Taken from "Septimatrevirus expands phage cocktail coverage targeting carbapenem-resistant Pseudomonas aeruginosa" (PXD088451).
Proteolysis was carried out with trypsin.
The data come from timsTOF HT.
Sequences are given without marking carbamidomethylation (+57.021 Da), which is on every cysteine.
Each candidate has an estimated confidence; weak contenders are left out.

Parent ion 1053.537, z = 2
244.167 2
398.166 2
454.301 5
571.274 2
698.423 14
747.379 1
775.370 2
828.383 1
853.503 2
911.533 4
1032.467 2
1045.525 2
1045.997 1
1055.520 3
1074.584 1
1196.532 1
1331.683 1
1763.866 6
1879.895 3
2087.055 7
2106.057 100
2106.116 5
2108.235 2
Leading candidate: LLDGGN[Deamidated]GFADAYGGVPFPIPK
Certainty: 80%
Peak annotations: {"244.167": "y2", "454.301": "y4", "571.274": "b6", "698.423": "y6", "775.370": "b8", "828.383": "b9-18", "911.533": "y9", "1032.467": "b11", "1074.584": "y10", "1331.683": "y13", "1879.895": "y19", "2106.057": "precursor"}